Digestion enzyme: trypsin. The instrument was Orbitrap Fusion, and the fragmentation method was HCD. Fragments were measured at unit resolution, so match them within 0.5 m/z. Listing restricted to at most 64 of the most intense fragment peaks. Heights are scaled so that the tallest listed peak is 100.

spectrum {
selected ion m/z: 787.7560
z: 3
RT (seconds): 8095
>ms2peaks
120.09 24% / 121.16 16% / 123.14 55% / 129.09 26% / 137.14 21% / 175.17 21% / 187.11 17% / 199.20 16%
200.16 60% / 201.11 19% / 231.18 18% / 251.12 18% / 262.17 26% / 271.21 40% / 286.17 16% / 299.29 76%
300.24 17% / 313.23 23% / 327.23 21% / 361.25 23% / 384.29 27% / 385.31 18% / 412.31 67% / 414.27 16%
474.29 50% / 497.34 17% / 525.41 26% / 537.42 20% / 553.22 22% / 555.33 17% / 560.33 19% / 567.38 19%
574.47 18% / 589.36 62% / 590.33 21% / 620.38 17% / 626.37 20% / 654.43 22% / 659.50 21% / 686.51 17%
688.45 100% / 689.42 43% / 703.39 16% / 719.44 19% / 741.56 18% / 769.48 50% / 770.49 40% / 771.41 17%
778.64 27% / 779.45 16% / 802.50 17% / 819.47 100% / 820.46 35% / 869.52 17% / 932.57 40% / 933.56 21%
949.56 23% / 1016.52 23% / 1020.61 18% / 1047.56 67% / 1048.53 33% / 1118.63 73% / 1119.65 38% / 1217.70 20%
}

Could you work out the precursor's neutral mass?
First m/z − 1.00728, then × 3: 2360.246 Da.

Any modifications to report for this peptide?
No.

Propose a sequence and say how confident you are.
GAAVIIESQFQVADLMVDLVSR [almost certain, 99%]

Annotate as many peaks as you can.
imm(F) at 120.09 | b2 at 129.09 | y1 at 175.17 | b3 at 200.16 | y2 at 262.17 | a4 at 271.21 | b4 at 299.29 | y3 at 361.25 | a5 at 384.29 | b5 at 412.31 | y4 at 474.29 | a6 at 497.34 | b6 at 525.41 | y5 at 589.36 | y5 13C at 590.33 | b7 at 654.43 | y6 at 688.45 | y6 13C at 689.42 | b8 at 741.56 | y7 at 819.47 | y7 13C at 820.46 | b9 at 869.52 | y8 at 932.57 | y8 13C at 933.56 | b10 at 1016.52 | y9 at 1047.56 | y9 13C at 1048.53 | y10 at 1118.63 | y10 13C at 1119.65 | y11 at 1217.70